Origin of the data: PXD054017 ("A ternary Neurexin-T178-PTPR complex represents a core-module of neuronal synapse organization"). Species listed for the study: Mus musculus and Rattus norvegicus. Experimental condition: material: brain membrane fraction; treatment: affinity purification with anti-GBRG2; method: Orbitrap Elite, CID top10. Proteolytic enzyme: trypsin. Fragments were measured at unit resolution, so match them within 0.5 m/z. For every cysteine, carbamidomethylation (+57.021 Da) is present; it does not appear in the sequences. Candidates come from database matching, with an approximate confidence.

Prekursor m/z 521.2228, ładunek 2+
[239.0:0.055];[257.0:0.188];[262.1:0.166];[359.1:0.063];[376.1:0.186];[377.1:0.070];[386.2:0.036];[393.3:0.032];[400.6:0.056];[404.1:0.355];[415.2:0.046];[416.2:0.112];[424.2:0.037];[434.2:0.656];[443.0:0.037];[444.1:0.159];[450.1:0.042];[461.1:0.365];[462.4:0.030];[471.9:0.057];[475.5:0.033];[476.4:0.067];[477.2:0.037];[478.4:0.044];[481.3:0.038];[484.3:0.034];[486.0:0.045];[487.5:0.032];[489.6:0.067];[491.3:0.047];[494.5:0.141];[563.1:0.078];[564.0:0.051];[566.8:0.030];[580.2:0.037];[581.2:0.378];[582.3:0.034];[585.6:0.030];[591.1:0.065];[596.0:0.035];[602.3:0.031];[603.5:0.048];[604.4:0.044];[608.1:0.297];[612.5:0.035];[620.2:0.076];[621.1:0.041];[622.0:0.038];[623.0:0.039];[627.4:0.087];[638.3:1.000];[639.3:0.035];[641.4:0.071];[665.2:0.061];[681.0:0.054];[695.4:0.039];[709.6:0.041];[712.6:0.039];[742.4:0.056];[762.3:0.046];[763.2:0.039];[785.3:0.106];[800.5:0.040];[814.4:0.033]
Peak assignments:
- b3-H2O, 239.0
- b3, 257.0
- y2, 262.1
- y3-H2O, 359.1
- a4, 376.1
- y3, 377.1
- b4, 404.1
- y4-H2O, 416.2
- y4, 434.2
- b5-NH3, 444.1
- b5, 461.1
- y5, 581.2
- y5 13C, 582.3
- b6-NH3, 591.1
- b6, 608.1
- y6-H2O, 620.2
- y6, 638.3
- y6 13C, 639.3
- b7, 665.2
- b8-H2O, 762.3
- y7, 785.3
Proposed peptide: (+27.99)-GGNFGFGDSR
Chance of being right: 90%
Mods: formylation on the N-terminus
Chemical formula: C44H60N14O16
Calculated monoisotopic mass: 1040.4312 Da
Mass error: -0.1 ppm
Share of listed intensity explained: 69%
Bond coverage: 6 of 9
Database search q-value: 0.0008
Precursor neutral mass: 1040.431 Da
Residues the ladder does not order: G1-N3, S9-R10